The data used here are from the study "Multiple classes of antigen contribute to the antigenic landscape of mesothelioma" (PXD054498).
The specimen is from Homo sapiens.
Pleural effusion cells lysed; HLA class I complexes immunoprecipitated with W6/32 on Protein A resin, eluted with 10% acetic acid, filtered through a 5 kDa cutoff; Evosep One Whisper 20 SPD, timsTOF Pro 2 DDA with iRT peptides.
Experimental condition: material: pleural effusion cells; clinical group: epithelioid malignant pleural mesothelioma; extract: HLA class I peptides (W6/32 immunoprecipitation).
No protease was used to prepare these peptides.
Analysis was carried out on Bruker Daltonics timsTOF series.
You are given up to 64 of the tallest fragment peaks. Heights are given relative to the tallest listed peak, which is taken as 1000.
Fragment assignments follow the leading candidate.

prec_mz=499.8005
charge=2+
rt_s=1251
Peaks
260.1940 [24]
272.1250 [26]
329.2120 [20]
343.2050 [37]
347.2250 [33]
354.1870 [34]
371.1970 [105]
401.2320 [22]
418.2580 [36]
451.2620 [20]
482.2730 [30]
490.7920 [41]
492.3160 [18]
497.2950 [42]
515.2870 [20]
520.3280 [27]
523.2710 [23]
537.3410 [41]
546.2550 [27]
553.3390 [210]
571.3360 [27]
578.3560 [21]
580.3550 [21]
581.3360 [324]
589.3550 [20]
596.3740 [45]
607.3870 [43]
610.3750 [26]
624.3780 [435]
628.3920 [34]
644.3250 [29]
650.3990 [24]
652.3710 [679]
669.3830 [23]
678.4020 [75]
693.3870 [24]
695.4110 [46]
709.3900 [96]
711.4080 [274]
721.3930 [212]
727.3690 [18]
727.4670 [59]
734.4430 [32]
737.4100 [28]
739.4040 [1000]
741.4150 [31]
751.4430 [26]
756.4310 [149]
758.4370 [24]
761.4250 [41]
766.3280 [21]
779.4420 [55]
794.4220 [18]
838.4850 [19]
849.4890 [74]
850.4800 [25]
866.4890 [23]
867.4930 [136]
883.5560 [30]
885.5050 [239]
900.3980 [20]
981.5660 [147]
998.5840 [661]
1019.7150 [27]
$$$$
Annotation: y2 = 260.19; b2 = 272.13; y3-H2O = 329.21; a3 = 343.21; y3 = 347.23; b3 = 371.20; y4-NH3 = 401.23; y4 = 418.26; prec-H2O++ = 490.79; internal-PLASK = 497.30; a5 = 553.34; b5 = 581.34; y6-H2O = 610.38; a6 = 624.38; y6 = 628.39; b6 = 652.37; a7 = 711.41; b7-H2O = 721.39; y7 = 727.47; b7 = 739.40; b8-H2O = 849.49; b8-NH3 = 850.48; b8 = 867.49; y8 = 883.56; prec = 998.58
Plausible peptides:
1. DRVPLASKL [99%]
Formula: C44H79N13O13
Calculated monoisotopic mass: 997.5920 Da
Precursor error: -5.6 ppm
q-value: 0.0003
Source protein: Transcription initiation factor TFIID subunit 7 (TAF7, Q15545)
Location: 59-67
Order taken from the database: P4-L5